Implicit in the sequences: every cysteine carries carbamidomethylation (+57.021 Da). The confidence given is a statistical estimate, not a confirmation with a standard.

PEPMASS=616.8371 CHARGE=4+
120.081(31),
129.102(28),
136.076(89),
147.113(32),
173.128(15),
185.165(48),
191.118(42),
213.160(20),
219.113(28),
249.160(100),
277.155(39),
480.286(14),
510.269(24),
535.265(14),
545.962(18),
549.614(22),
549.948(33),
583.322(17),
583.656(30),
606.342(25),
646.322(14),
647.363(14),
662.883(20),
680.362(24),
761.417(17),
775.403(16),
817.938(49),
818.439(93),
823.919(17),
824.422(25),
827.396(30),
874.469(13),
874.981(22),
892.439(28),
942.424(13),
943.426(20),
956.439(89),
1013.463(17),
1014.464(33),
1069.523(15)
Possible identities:
#1 MSIDQPLNLQISGEGKPNIKGPK, 0.60
Observed mass: 2463.319 Da
Ions assigned: 129.10 y1-H2O | 147.11 y1 | 606.34 y12++ | 662.88 y13++
Likely also present: YLEM(+15.99)AEGYIK/2 at m/z 616.79, with 277.16 b2 | 680.36 y6 | 827.40 y7 | 956.44 y8 | 1069.52 y9

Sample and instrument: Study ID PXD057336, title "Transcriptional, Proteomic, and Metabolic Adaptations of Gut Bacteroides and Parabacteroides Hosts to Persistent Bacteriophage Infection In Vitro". Digestion: trypsin. How were the spectra acquired? On Orbitrap Exploris 480, using HCD.